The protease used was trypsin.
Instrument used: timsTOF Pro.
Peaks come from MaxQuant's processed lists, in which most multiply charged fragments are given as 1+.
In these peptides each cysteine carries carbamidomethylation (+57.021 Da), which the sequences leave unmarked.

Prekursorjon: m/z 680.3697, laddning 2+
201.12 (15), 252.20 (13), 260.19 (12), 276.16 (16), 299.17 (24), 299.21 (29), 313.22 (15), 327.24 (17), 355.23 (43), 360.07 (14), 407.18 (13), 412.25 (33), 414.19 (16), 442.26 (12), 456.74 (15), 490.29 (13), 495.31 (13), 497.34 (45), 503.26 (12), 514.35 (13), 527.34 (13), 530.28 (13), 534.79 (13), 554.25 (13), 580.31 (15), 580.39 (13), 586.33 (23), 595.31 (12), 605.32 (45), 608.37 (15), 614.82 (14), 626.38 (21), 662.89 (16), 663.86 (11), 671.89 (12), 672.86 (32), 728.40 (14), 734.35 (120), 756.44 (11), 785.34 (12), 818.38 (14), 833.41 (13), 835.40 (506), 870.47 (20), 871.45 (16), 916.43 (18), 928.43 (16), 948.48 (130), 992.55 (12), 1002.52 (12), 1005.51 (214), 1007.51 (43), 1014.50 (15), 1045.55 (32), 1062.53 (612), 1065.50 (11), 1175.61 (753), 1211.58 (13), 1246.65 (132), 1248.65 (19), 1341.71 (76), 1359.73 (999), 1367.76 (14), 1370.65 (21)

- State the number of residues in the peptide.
  12 residues long.

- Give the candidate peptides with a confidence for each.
  1. LALGGLTEDK(+86.04)EK, probable

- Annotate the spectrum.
  1359.73 is precursor; 1175.61 is y10; 1062.53 is y9; 835.40 is y6; 1005.51 is y8; 1246.65 is y11; 948.48 is y7; 734.35 is y5; 605.32 is y4; 355.23 is b4; 412.25 is b5; 299.17 is ALGG internal; 626.38 is b7; 870.47 is b9; 327.24 is a4; 276.16 is y2; 608.37 is b7-H2O; 818.38 is y6-NH3; 614.82 is y11-H2O++; 490.29 is y3; 503.26 is y8++

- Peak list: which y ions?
  y2, y3, y4, y5, y6, y7, y8, y9, y10 and y11.